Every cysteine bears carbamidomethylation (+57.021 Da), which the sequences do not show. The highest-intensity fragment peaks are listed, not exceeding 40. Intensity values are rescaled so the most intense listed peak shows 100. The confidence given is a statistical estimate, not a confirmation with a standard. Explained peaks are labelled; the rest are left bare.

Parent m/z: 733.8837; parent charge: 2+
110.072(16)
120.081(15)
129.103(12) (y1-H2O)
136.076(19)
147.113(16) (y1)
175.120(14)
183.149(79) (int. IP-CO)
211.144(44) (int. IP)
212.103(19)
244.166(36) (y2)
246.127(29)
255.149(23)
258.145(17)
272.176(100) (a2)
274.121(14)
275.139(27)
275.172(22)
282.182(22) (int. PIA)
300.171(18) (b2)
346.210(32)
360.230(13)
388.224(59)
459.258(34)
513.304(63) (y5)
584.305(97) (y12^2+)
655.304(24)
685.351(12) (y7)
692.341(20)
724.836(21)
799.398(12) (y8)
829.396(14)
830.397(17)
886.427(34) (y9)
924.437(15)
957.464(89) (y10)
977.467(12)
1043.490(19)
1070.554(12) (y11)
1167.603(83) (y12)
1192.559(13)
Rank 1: WIPIASNGDPTAPK - 99%
Modifications: none
Chemical formula: C67H103N17O20
Calculated monoisotopic mass: 1465.7565 Da
Error: -2.5 ppm
Explained intensity: 59%
Residues the ladder does not order: W1-I2, G8-D9, P10-A12

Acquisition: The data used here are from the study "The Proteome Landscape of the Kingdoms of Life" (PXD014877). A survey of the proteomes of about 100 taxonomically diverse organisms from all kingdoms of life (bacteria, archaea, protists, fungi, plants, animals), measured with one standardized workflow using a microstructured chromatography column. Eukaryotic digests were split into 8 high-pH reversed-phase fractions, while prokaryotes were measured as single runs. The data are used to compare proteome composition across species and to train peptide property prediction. Automated in-StageTip (PreOmics iST) lysis, reduction and alkylation at 95 °C, trypsin/LysC digestion; eukaryotic peptides fractionated into 8 high-pH reversed-phase fractions; nanoLC on uPAC micropillar columns, label-free DDA on Q Exactive HF-X. Conditions of this sample: organism: Gallus gallus; fraction: high-pH fraction 7. The proteins were cleaved with trypsin. Dissociation method: HCD.